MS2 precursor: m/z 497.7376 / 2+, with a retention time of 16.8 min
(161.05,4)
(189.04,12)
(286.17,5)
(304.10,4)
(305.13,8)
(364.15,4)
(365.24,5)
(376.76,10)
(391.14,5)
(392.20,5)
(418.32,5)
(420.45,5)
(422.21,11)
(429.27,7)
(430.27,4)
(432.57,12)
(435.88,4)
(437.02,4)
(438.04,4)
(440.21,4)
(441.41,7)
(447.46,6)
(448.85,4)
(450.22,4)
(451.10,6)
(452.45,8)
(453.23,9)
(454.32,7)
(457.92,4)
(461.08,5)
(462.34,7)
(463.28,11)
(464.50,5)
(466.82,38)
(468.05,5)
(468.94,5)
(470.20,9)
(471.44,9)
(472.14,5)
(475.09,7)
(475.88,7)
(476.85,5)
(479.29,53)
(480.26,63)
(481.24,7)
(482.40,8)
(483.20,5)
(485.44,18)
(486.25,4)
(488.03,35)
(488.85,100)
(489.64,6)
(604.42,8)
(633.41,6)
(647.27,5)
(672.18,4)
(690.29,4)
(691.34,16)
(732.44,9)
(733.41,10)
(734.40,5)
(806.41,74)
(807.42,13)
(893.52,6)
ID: TSDSDALTGK, high
Modifications: none
Elemental formula: C39H67N11O19
Cleavages seen: 5 of 9
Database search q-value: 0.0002
Precursor neutral mass: 993.461 Da
Peak assignments:
mz,ion
161.05,a2
189.04,b2
286.17,b3-H2O
304.10,b3
305.13,y3
391.14,b4
418.32,y4
488.85,p-H2O²⁺
604.42,y6
672.18,b7-H2O
690.29,b7
691.34,y7
806.41,y8
807.42,y8 M+1

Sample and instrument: The sample was prepared from Haloferax volcanii. Conditions of this sample: strain: H66; genotype: wild type; material: cells; extract: cytosolic fraction; medium: Hv-Ca medium with uracil; time: exponential phase (OD650 0.6-0.74). Proteins were subjected to digestion with trypsin. Acquisition: CID on LTQ Orbitrap Velos. MS2 resolution: low (0.5 m/z tolerance).